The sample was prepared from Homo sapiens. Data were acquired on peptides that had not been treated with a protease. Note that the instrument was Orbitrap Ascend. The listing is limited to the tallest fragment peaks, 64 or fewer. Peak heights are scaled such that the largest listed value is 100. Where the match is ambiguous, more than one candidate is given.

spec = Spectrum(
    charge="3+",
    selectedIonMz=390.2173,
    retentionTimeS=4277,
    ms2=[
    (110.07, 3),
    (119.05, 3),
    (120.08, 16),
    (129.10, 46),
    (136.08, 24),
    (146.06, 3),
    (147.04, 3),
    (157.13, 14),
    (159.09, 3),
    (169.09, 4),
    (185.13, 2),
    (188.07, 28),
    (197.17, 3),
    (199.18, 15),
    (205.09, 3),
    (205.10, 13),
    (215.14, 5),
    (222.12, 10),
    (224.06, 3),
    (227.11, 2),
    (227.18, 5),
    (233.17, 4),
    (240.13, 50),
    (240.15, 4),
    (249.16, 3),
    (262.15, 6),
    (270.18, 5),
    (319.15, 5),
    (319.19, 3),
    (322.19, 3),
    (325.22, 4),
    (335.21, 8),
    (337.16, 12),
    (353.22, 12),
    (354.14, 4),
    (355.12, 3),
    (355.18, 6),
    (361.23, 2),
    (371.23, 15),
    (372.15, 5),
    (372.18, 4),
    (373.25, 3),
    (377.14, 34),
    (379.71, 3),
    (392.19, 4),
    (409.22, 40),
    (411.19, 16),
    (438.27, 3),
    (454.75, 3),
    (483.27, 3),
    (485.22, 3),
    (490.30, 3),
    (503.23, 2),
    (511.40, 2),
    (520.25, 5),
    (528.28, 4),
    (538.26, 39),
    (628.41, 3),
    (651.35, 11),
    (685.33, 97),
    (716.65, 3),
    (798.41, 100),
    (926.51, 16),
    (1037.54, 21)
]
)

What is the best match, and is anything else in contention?
IEKIFESRF, probability 99%

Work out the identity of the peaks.
y2 at 322.19, y3 at 409.22, y4 at 538.26, y5 at 685.33, y6 at 798.41, y7 at 926.51, y8++ at 528.28, b3 at 371.23, y3-NH3 at 392.19, y4-H2O at 520.25, y8-H2O at 1037.54, b3-H2O at 353.22, a2 at 215.14, Imm-F at 120.08

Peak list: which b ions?
b3.

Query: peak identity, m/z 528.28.
The peak at m/z 528.28 is the ion y8++, which here means the last 8 residues (EKIFESRF), charge 2+.

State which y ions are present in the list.
y2, y3, y4, y5, y6, y7 and y8.